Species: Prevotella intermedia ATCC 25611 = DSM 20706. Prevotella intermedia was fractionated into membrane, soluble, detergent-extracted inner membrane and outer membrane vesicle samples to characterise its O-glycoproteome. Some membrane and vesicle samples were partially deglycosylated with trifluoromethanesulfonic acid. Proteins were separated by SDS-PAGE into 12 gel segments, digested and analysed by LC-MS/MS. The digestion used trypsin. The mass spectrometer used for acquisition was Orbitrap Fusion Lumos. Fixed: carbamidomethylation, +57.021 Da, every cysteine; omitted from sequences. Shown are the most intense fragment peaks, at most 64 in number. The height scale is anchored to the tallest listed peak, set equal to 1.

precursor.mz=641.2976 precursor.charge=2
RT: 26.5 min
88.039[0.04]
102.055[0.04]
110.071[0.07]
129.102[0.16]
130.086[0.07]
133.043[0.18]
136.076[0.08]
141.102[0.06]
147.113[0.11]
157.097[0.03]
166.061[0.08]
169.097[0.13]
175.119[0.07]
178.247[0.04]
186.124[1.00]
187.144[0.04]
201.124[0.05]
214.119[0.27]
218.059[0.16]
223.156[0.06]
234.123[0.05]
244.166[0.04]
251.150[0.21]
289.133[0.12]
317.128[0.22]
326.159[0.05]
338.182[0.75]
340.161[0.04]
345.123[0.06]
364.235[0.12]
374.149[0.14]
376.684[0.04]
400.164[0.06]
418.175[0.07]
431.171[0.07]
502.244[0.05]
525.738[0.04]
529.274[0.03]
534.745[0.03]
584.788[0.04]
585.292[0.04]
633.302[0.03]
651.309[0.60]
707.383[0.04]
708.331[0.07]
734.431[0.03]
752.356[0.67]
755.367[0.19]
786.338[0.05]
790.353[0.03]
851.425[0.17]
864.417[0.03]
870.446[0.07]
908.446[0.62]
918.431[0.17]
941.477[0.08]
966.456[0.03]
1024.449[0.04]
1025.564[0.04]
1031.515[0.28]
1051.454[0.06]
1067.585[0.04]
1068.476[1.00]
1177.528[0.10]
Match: NVCGVTPTDYR (almost certain)
Mods: only the fixed ones | Molecular formula: C53H84N16O19S | Calculated monoisotopic mass: 1280.5819 Da | Mass error: -1.0 ppm | Bonds covered: 7 of 10 | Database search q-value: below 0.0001 | Neutral mass: 1280.581 Da
Fragment annotation: {"immonium D": 88.039, "int. GV-CO": 129.102, "immonium C(cam)": 133.043, "immonium Y": 136.076, "int. GV": 157.097, "y1": 175.119, "a2": 186.124, "int. VT": 201.124, "b2": 214.119, "int. CG": 218.059, "int. VCG": 317.128, "y5^2": 326.159, "y2": 338.182, "b3": 374.149, "y6^2": 376.684, "int. CGVT": 418.175, "b4": 431.171, "y9-H2O^2": 525.738, "y9^2": 534.745, "y5-H2O": 633.302, "y5": 651.309, "y6": 752.356, "y7": 851.425, "y8": 908.446, "y9-NH3": 1051.454, "y9": 1068.476}
Probable second peptide in the scan: IHLYPEQPER, 2+, precursor 641.33. Ions: b2 251.150, b3 364.235, y4 529.274, y6 755.367, y7 918.431, y8 1031.515